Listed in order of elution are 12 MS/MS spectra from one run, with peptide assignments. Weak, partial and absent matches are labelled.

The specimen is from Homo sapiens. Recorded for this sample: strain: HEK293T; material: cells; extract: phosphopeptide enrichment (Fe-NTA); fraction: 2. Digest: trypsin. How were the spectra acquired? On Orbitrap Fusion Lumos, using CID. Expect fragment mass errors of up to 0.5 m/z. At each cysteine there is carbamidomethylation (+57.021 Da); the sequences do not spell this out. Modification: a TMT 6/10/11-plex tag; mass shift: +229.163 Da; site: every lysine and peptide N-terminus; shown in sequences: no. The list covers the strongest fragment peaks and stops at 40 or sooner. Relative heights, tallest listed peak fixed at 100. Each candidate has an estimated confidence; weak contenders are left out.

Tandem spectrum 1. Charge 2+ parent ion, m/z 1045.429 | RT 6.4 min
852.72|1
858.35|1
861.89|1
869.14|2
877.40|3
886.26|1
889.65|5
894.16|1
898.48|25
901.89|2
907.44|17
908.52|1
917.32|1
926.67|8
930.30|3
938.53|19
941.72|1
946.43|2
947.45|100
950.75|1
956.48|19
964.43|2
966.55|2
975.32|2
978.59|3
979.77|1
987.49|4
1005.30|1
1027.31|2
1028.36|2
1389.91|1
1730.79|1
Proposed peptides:
- RS(+79.97)RSVS(+79.97)PCS(+79.97)NVESR, very low, 10%
- RS(+79.97)RS(+79.97)VSPCS(+79.97)NVESR, very low, 10%
- RS(+79.97)RS(+79.97)VSPCSNVES(+79.97)R, very low, 10%
- RS(+79.97)RSVS(+79.97)PCSNVES(+79.97)R, very low, 10%
Localization is not certain.
Fragment matches for the first candidate: b5-H2O (877.40), y8-H3PO4 (930.30), b6-H3PO4 (964.43), b12-H3PO4 (1730.79)

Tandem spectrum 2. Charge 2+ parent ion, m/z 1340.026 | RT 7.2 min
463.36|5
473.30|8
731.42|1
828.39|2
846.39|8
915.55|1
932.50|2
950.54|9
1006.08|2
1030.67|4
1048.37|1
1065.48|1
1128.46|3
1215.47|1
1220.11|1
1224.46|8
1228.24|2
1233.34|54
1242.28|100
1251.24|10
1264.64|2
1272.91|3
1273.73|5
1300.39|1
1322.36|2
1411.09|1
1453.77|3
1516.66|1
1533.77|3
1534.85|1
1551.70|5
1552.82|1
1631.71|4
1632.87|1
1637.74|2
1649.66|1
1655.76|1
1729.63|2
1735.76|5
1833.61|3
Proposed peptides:
- QN(+0.98)GSNDS(+79.97)DRY(+79.97)SDNEEDSK, moderate, 80%
Fragment matches: y2 (463.36), b2 (473.30), b5 (731.42), b6-H2O (828.39), b6 (846.39), b7-H3PO4 (915.55), y6-H2O (932.50), y6 (950.54), b8-H3PO4 (1030.67), y7 (1065.48), b8 (1128.46), b11-H3PO4 (1516.66), y10-H2O (1533.77), y10-H2O isotope (1534.85), y10 (1551.70), y10 isotope (1552.82), b12-H3PO4 (1631.71), b12-H3PO4 isotope (1632.87), y11-NH3 (1649.66), b12 (1729.63), y12-H3PO4 (1735.76), y12 (1833.61)

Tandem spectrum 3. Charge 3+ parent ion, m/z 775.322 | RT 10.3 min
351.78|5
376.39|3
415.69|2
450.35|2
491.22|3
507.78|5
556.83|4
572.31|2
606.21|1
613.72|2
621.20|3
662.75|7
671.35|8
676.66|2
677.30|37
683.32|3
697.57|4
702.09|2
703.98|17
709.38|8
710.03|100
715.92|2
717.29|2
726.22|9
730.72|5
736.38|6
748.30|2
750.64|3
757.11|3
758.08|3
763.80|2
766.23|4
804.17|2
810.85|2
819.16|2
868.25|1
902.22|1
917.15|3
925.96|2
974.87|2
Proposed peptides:
- KDQS(+79.97)DET(+79.97)S(+79.97)EDDK, very high, 98%
Fragment matches: b2++ (351.78), y1 (376.39), b4-H3PO4++ (450.35), y2 (491.22), b5-H3PO4++ (507.78), b5++ (556.83), b6++ (621.20), b7-H3PO4++ (662.75), b9-H3PO4++ (810.85), b11++ (974.87)

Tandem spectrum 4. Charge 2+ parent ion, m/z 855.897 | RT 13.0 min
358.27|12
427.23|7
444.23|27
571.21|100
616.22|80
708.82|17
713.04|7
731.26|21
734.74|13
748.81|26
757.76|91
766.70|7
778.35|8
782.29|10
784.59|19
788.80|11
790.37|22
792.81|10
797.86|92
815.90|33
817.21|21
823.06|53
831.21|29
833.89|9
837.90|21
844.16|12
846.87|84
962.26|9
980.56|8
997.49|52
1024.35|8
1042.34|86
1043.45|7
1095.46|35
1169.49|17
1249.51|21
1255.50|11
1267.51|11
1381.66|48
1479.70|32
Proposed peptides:
- QSGSPT(+79.97)LDTAPN(+0.98)GR, low, 55%
Fragment matches: b1 (358.27), y4 (444.23), b4-H2O (571.21), y6 (616.22), y7 (731.26), p-H2O++ (846.87), b7 (980.56), b8-H3PO4 (997.49), y10-H3PO4 (1024.35), b8 (1095.46), b10-H3PO4 (1169.49), y12-NH3 or b10-H2O (1249.51), y13-H3PO4 (1255.50), b10 (1267.51), b12-H3PO4 (1381.66), b12 (1479.70)

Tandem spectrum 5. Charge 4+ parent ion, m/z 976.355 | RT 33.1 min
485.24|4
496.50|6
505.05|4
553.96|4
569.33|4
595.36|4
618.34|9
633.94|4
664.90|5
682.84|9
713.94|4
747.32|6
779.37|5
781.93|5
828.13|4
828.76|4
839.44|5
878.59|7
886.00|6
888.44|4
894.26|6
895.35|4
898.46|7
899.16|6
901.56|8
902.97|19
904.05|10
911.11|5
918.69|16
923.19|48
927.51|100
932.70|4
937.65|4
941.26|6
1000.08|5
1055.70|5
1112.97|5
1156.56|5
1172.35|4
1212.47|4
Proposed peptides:
- DLHS(+79.97)DDNEEES(+79.97)DEVEDNDNDS(+79.97)EMERPVNR, high, 95%
Fragment matches: y4 (485.24), b8-H3PO4++ (569.33), b3 (595.36), b8++ (618.34), y11-H3PO4++ (664.90), b9++ (682.84), b10++ (747.32), b11-H3PO4++ (781.93), b12-H3PO4++ (839.44), y14++ (886.00), y16++ (1000.08), y19-H3PO4++ (1156.56)

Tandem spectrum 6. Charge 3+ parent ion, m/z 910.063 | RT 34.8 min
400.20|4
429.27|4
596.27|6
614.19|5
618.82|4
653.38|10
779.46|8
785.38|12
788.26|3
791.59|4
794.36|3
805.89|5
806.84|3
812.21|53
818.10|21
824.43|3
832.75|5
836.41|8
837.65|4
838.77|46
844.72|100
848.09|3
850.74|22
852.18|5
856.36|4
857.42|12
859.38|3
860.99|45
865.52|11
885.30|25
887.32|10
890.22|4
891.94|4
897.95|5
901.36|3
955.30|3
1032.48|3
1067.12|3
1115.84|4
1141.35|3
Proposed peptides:
- STLRST(+79.97)PLAS(+79.97)PSPS(+79.97)PGRS(+79.97)PQR, very low, 20%
- STLRST(+79.97)PLAS(+79.97)PS(+79.97)PSPGRS(+79.97)PQR, very low, 15%
- S(+79.97)TLRSTPLAS(+79.97)PSPS(+79.97)PGRS(+79.97)PQR, very low, 10%
- S(+79.97)TLRSTPLAS(+79.97)PS(+79.97)PSPGRS(+79.97)PQR, very low, 10%
Localization is not certain.
Fragment matches for the first candidate: b6-H3PO4++ (429.27), y11-H3PO4++ (614.19), b9++ (618.82), b10-H3PO4++ (653.38), y7-H3PO4 (779.46), b12-H2O++ (785.38), y14++ (838.77), b6-H3PO4 (857.42), y7-H2O (859.38), y15++ (887.32), b6 (955.30), b17-H3PO4++ (1032.48), y9 (1141.35)

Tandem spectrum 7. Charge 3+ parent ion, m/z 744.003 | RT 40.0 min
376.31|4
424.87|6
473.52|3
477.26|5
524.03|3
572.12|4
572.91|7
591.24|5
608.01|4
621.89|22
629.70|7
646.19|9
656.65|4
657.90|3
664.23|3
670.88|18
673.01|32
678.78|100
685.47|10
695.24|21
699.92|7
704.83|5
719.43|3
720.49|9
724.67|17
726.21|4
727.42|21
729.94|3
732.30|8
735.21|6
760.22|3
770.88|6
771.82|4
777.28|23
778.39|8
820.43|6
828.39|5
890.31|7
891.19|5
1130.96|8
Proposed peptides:
- S(+79.97)RS(+79.97)PES(+79.97)QVIGENTK, high, 85%
Fragment matches: y1 (376.31), b5-H3PO4++ (424.87), y2 (477.26), b7-H3PO4++ (572.12), y3 (591.24), b8-H3PO4++ (621.89), b8++ (670.88), b9-H3PO4++ (678.78), y4 (720.49), b9++ (727.42), y5 (777.28), y5 isotope (778.39), b11++ (820.43), b12-H3PO4++ (828.39), y6 (890.31), y6 isotope (891.19)

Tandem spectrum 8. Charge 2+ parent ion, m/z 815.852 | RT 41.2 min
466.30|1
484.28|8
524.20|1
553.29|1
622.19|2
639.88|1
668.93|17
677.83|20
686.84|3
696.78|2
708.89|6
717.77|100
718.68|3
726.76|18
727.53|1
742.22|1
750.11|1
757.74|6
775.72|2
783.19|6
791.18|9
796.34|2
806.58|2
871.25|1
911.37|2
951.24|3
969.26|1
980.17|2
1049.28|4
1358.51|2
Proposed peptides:
- S(+79.97)RS(+79.97)PYS(+79.97)PVLR, high, 85%
Fragment matches: y4 (484.28), b3-H3PO4 (622.19), y6-H2O (796.34), y7 (911.37), b6-H3PO4 (1049.28), b9-H3PO4 (1358.51)

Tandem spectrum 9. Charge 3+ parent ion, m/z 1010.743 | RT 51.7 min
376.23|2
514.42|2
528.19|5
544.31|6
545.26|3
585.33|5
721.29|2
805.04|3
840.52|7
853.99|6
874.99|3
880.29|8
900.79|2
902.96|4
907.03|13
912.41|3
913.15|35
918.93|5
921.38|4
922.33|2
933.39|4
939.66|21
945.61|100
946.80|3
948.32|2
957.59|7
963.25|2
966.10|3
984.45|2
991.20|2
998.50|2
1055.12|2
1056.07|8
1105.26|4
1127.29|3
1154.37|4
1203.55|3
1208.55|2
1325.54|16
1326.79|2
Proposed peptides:
- SAAS(+79.97)PVVSSMPERAS(+79.97)ES(+79.97)S(+79.97)SEEK, very low, 20%
- SAAS(+79.97)PVVSSMPERASES(+79.97)S(+79.97)S(+79.97)EEK, very low, 20%
- SAAS(+79.97)PVVSSMPERAS(+79.97)ESS(+79.97)S(+79.97)EEK, very low, 15%
- SAAS(+79.97)PVVSSMPERAS(+79.97)ES(+79.97)SS(+79.97)EEK, very low, 5%
Localization is not certain.
Fragment matches for the first candidate: y1 (376.23), y4 (721.29), b13++ (805.04), b14++ (840.52), y12-H3PO4++ (853.99), b15-H3PO4++ (874.99), y12++ (902.96), b7 (921.38), b7 isotope (922.33), b16-H3PO4++ (939.66), y6-H3PO4 (957.59), b10-H2O (1208.55)

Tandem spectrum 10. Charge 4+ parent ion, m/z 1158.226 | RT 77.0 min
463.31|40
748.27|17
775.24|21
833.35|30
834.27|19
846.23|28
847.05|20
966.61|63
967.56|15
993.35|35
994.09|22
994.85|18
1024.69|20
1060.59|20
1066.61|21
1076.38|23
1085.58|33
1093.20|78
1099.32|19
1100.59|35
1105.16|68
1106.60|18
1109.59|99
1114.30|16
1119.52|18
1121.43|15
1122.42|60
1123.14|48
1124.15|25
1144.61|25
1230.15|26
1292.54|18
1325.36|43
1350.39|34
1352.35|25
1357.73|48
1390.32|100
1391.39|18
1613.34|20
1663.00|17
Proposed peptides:
- ETDEAAFEPDYNES(+79.97)DS(+79.97)ES(+79.97)NVSVKEEES(+79.97)SGNISK, very low, 15%
- ETDEAAFEPDYNES(+79.97)DS(+79.97)ES(+79.97)NVS(+79.97)VKEEESSGNISK, very low, 5%
- ETDEAAFEPDYNES(+79.97)DS(+79.97)ES(+79.97)NVSVKEEESS(+79.97)GNISK, very low, 5%
Localization is not certain.
Fragment matches for the first candidate: y2 (463.31), b5 (775.24), b6 (846.23), y13++ (966.61), b7 (993.35), y23+++ (1099.32), b8 (1122.42), b20++ (1350.39)

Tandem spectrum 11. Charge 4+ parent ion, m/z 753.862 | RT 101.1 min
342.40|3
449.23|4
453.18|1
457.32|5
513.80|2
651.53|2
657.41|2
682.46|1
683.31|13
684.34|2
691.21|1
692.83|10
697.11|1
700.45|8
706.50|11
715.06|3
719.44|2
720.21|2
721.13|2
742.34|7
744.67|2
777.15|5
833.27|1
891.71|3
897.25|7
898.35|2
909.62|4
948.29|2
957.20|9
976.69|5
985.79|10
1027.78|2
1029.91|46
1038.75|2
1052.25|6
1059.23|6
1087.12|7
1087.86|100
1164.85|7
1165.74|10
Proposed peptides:
- VQPEPEPEPGLLLEVEEPGT(+79.97)EEER at M+1, low, 60%
Fragment matches: y7++ (449.23), b2 (457.32), b4 (683.31), b4 isotope (684.34), y7 (897.25), y7 isotope (898.35), b6 (909.62), y18++ (1052.25)

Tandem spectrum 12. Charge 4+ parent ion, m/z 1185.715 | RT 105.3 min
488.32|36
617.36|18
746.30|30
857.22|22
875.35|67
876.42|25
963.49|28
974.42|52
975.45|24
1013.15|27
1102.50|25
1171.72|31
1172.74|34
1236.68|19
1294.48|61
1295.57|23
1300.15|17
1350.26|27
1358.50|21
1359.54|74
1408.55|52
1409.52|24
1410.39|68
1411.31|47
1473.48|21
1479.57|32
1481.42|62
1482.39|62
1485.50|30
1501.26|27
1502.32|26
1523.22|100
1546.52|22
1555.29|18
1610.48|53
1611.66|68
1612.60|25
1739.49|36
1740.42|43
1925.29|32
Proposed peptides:
- QEDS(+79.97)S(+79.97)DDDEAEEGEVEDENSS(+79.97)DVELDTLSQVEEESLLR, very low, 10%
- QEDS(+79.97)S(+79.97)DDDEAEEGEVEDENSSDVELDTLS(+79.97)QVEEESLLR, very low, 10%
- QEDS(+79.97)S(+79.97)DDDEAEEGEVEDENS(+79.97)SDVELDTLSQVEEESLLR, very low, 5%
- QEDS(+79.97)S(+79.97)DDDEAEEGEVEDENSSDVELDT(+79.97)LSQVEEESLLR, very low, 5%
Localization is not certain.
Fragment matches for the first candidate: y4 (488.32), y5 (617.36), y6 (746.30), y7 (875.35), y7 isotope (876.42), b14++ (963.49), y8 (974.42), y8 isotope (975.45), y9 (1102.50), y20++ (1171.72), y21++ (1236.68), y22++ (1294.48), b20++ (1300.15), y23-NH3++ (1350.26), y23++ (1358.50), y24++ (1408.55), b9 (1410.39), b9 isotope (1411.31), b10 (1481.42), b10 isotope (1482.39), y26++ (1501.26), b24++ (1555.29), b11 (1610.48), b25++ (1611.66), b12 (1739.49), b12 isotope (1740.42)